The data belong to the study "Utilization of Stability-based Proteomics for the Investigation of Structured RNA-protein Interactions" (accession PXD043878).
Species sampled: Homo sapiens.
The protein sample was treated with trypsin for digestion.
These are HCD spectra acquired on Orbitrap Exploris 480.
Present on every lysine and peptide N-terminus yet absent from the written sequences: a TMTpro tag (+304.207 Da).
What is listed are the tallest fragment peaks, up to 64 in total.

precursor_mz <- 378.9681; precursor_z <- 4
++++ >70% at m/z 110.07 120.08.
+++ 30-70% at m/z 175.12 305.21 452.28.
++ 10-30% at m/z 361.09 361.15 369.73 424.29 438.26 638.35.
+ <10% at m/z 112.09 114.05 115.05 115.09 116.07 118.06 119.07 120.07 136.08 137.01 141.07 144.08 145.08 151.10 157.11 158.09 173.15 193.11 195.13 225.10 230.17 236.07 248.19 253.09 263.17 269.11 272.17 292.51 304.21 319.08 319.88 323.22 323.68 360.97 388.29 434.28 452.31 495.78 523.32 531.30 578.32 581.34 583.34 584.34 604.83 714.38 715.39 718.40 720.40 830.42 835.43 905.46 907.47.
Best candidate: FADHMKR
Chance of being right: 0.99
Close rivals: none close
Mods: only the fixed ones
Monoisotopic mass: 1511.8528 Da
Share of listed intensity explained: 68%
Backbone bonds with an ion: 6 of 6
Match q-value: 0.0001
Taxon: Homo sapiens
Measured neutral mass: 1511.843 Da
Residues the ladder does not order: none
Fragment annotation: 110.07 = Imm-H, 112.09 = Imm-R-NH3, 120.08 = Imm-F, 157.11 = y1-H2O+, 158.09 = y1-NH3+, 175.12 = y1+, 225.10 = internal-DH-CO, 253.09 = internal-DH, 269.11 = internal-HM, 292.51 = y4+++, 304.21 = y2++, 305.21 = cleaved tag, 369.73 = y3++, 424.29 = a1+, 438.26 = y4++, 452.28 = b1+, 495.78 = y5++, 523.32 = b2+, 531.30 = y6++, 638.35 = b3+